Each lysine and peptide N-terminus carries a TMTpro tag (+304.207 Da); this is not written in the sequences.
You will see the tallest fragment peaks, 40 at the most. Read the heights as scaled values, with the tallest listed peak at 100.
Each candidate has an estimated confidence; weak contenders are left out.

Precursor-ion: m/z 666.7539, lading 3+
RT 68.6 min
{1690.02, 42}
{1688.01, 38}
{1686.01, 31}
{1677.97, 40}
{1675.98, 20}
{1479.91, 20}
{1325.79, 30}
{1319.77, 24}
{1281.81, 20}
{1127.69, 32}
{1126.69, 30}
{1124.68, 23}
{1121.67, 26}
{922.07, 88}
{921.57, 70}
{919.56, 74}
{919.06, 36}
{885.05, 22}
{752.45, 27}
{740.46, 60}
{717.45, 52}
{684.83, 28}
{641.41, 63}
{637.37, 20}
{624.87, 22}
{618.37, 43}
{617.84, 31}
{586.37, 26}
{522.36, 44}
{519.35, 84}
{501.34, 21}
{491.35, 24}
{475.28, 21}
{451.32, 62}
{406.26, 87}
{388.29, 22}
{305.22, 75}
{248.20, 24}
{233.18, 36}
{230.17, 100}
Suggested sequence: TLPTPKTEAK - confident
PTMs: only the fixed ones; Monoisotopic mass: 1997.2343 Da; Precursor error: +2.8 ppm; Intensity explained: 39%; Bonds covered: 6 of 9; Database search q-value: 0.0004; Source protein: Neurofilament heavy polypeptide (Nefh, P19246); Protein positions: 908-917; Precursor neutral mass: 1997.240 Da; Order taken from the database: P3-T4, P5-K6, T7-E8
What each peak is:
{1690.02, 42} <?>
{1688.01, 38} <?>
{1686.01, 31} <?>
{1677.97, 40} <?>
{1675.98, 20} <?>
{1479.91, 20} <y8>
{1325.79, 30} <?>
{1319.77, 24} <?>
{1281.81, 20} <y6>
{1127.69, 32} <?>
{1126.69, 30} <?>
{1124.68, 23} <?>
{1121.67, 26} <?>
{922.07, 88} <?>
{921.57, 70} <?>
{919.56, 74} <?>
{919.06, 36} <?>
{885.05, 22} <?>
{752.45, 27} <y4>
{740.46, 60} <y8^2>
{717.45, 52} <b4>
{684.83, 28} <?>
{641.41, 63} <y6^2>
{637.37, 20} <?>
{624.87, 22} <?>
{618.37, 43} <?>
{617.84, 31} <?>
{586.37, 26} <?>
{522.36, 44} <y2>
{519.35, 84} <b2>
{501.34, 21} <b2-H2O>
{491.35, 24} <a2>
{475.28, 21} <?>
{451.32, 62} <y1>
{406.26, 87} <b1>
{388.29, 22} <?>
{305.22, 75} <whole tag>
{248.20, 24} <?>
{233.18, 36} <?>
{230.17, 100} <?>

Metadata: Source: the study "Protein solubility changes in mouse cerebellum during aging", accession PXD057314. Species of origin: Mus musculus. Sample details: run type: fraction series; material: cerebellum; fraction: 20. Digest: trypsin. Instrument and fragmentation method: Orbitrap Exploris 480, HCD.